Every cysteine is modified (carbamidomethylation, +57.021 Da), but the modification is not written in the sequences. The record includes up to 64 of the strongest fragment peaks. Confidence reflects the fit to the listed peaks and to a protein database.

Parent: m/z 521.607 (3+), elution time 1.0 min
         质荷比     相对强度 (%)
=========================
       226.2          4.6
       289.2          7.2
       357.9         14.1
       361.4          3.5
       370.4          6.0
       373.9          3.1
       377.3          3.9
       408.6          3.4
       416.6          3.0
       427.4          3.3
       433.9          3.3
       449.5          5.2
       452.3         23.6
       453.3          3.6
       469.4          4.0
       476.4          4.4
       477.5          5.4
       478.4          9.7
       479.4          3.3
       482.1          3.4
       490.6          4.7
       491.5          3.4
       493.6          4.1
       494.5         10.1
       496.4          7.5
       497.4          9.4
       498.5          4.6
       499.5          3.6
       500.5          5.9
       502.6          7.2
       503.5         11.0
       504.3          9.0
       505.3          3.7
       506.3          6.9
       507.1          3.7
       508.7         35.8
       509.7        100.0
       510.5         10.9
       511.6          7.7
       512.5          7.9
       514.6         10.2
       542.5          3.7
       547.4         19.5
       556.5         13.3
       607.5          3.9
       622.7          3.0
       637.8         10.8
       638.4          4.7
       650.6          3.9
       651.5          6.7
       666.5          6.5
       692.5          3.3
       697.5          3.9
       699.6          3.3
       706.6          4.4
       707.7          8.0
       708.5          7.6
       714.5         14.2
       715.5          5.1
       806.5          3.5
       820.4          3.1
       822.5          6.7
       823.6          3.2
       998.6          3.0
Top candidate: [Gln->pyro-Glu]-QKLESQISTLYGGR
Confidence: near certain, 98%
Modifications: cyclisation to pyroglutamate on the N-terminus; Molecular formula: C68H111N19O23; Calculated monoisotopic mass: 1561.8100 Da; Intensity explained: 17%; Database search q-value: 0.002; Measured neutral mass: 1561.799 Da; Order taken from the database: Q1-E4, S5-Q6, S8-T9, G12-R14
What each peak is: 452.3 = y4; 547.4 = b10-H2O^2 or y5-H2O; 556.5 = b10^2; 637.8 = b11^2; 289.2 = y3; 377.3 = y7^2; 453.3 = y4 isotope; 482.1 = b4; 433.9 = y8^2; 998.6 = b9

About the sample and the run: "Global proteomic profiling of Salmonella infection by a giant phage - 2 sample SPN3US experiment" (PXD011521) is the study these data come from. Cleavage enzyme: trypsin. The instrument was LTQ Orbitrap Velos. The fragment scans are low resolution (about ±0.5 m/z).